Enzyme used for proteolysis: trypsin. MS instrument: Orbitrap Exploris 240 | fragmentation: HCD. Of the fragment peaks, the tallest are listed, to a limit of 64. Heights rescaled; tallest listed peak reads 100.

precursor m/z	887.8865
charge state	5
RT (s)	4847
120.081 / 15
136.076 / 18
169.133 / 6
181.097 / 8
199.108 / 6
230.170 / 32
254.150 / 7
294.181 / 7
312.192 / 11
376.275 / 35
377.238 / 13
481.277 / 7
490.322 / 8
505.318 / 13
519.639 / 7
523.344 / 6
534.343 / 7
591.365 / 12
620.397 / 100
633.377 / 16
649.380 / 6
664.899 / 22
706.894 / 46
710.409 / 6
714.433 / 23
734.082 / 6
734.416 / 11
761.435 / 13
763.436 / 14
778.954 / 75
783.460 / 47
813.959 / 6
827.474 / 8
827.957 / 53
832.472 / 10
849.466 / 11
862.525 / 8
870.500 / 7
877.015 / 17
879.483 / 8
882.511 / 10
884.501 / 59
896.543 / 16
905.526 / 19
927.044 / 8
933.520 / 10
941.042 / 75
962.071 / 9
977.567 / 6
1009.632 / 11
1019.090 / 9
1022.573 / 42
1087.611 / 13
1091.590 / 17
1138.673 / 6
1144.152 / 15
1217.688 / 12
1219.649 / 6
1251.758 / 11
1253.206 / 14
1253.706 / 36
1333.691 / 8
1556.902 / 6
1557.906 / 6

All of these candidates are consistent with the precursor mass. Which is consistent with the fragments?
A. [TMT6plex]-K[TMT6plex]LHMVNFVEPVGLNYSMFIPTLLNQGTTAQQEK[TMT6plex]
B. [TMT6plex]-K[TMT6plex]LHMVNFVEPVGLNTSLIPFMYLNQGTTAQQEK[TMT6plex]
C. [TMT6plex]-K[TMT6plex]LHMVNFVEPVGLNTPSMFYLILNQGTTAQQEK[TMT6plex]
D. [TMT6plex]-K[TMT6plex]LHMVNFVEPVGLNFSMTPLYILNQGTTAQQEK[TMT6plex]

It's A: [TMT6plex]-K[TMT6plex]LHMVNFVEPVGLNYSMFIPTLLNQGTTAQQEK[TMT6plex]. The matched b and y ions number 23 for A, 21 for B, 21 for C and 21 for D.

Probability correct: 0.99
Explained peaks:
* 376.275 = y1+
* 505.318 = y2+
* 633.377 = y3+
* 761.435 = y4+
* 832.472 = y5+
* 933.520 = y6+
* 1091.590 = y8+
* 1219.649 = y9+
* 1333.691 = y10+
* 879.483 = y14++
* 534.343 = b5++
* 591.365 = b6++
* 664.899 = b7++
* 714.433 = b8++
* 1556.902 = b9+
* 778.954 = b9++
* 519.639 = b9+++
* 827.474 = b10++
* 877.015 = b11++
* 905.526 = b12++
* 962.071 = b13++
* 1019.090 = b14++
* 734.082 = b15+++
* 181.097 = internal-PT-H2O
* 199.108 = internal-PT
* 254.150 = internal-PVG
* 294.181 = internal-IPT-H2O
* 312.192 = internal-IPT
* 481.277 = internal-PVGLN
* 120.081 = imm(F)
* 136.076 = imm(Y)
* 230.170 = intact tag
* 734.416 = b15+++ M+1
* 1557.906 = b9+ M+1
Probable second peptide in the scan: [TMT6plex]-FLGYTEK[TMT6plex]DLELLYPFK[TMT6plex], 3+, precursor 888.52. Ions: b2+ 490.322, y2+ 523.344, y3+ 620.397, b4+ 710.409, y4+ 783.460, y5+ 896.543, y6+ 1009.632, y7+ 1138.673, y8+ 1251.758